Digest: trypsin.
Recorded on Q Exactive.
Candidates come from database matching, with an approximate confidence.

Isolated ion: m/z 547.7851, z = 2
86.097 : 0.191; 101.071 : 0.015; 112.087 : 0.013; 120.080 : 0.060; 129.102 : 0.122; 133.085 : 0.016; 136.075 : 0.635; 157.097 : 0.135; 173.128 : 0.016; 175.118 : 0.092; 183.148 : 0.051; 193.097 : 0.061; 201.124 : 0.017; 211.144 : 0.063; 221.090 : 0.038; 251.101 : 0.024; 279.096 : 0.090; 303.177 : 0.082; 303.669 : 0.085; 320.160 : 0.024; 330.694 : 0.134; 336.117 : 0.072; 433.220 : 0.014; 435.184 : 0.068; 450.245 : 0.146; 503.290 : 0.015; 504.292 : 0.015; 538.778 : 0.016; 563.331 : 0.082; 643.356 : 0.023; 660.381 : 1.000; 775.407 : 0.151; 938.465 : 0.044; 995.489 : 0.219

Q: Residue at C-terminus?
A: R, that is, arginine.

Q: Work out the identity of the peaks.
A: y1 at 175.12 | y3 at 303.18 | y4 at 450.25 | y5 at 563.33 | y6 at 660.38 | y6^2 at 330.69 | y7 at 775.41 | y8 at 938.47 | y9 at 995.49 | b2 at 157.10 | b3 at 320.16 | b4 at 435.18 | y4-NH3 at 433.22 | y6-NH3 at 643.36 | a2 at 129.10 | prec-H2O^2 at 538.78 | int PL-CO at 183.15 | int GY-CO at 193.10 | int PL at 211.14 | int GY at 221.09 | int YD-CO at 251.10 | int YD at 279.10 | int GYD at 336.12 | immonium L/I at 86.10 | immonium R-NH3 at 112.09 | immonium F at 120.08 | immonium Y at 136.08

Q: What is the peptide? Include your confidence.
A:
* VGYDPLFGAR [99%]

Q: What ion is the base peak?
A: The m/z 660.381 peak is y6, meaning the last 6 residues (PLFGAR), charge 1+.

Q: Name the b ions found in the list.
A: b2, b3 and b4.